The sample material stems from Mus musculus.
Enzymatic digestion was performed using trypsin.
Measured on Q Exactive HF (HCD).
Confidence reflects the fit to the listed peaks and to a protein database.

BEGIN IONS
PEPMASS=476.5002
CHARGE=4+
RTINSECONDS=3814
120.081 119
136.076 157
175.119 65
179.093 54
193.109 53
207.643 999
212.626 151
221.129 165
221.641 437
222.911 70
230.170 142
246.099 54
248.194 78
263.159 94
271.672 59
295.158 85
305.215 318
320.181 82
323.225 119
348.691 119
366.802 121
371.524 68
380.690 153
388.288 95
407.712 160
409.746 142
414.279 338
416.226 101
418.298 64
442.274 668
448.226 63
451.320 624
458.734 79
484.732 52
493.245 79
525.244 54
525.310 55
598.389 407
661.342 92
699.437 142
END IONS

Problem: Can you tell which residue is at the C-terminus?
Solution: It is lysine (K).

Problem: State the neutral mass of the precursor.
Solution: The m/z less the proton mass (1.00728), all multiplied by 4, is 1901.972 Da.

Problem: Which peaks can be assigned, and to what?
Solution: 120.081 immonium F | 136.076 immonium Y | 221.641 b1++ | 295.158 b2++ | 305.215 intact tag | 380.690 b4++ | 409.746 y4-H2O++ | 414.279 a1+ | 442.274 b1+ | 451.320 y1+ | 525.244 b7-H2O++ | 525.310 b2-CH4SO+ | 598.389 y2+ | 699.437 y3+

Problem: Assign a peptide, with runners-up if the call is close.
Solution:
1) [TMTpro]-HM[Oxidation]NGYGSHTFK[TMTpro]	0.99

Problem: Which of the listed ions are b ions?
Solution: b1, b2 and b4.